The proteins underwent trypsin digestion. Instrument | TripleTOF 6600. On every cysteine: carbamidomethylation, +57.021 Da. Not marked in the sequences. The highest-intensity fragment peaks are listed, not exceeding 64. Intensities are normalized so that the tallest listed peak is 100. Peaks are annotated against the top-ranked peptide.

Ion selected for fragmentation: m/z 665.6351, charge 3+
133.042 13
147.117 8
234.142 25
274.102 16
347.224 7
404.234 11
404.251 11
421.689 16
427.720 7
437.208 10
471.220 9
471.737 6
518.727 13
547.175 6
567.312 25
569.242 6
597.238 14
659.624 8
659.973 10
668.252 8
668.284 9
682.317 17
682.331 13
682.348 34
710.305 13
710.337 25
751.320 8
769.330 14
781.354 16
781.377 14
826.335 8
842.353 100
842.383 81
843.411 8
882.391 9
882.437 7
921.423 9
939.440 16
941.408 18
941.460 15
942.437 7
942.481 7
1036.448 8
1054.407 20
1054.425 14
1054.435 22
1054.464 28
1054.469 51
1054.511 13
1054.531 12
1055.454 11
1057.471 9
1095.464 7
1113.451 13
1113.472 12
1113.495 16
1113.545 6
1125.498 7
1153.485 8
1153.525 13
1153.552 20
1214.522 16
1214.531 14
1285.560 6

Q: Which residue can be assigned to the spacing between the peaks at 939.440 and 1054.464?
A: The residue matching the gap of 115.024 is aspartate (D), residue mass 115.027.

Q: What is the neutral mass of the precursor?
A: From (m/z − 1.00728) × 3 we get 1993.883 Da.

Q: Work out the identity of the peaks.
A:
234.142  y2 +SK
347.224  y3 +I
404.251  y4 +G
567.312  y5 +Y
682.348  y6 +D
842.383  y7 +C
421.689  y7^2
471.220  y8^2 +V
1113.495  y10 +GD
1214.531  y11 +T
1285.560  y12 +A
941.408  y17^2
437.208  b4
597.238  b5 +C
710.337  b6 +I
781.377  b7 +A
939.440  b9 +TG
1054.464  b10 +D
1153.525  b11 +V
1095.464  y10-H2O
921.423  b9-H2O
1036.448  b10-H2O
518.727  b10-H2O^2
682.331  a6
659.624  prec-H2O^3
659.973  prec-NH3^3
274.102  int. TGD
133.042  imm(C(cam))

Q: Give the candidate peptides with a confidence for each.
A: IDAHCIATGDVCDYGISK
ID confidence: 99%

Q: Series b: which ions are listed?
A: b4, b5, b6, b7, b9, b10 and b11.

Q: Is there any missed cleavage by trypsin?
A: Missed cleavages: none.

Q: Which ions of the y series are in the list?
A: y2, y3, y4, y5, y6, y7, y8, y10, y11, y12 and y17.

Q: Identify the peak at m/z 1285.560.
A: m/z 1285.560 is due to y12, that is, the last 12 residues (ATGDVCDYGISK), charge 1+.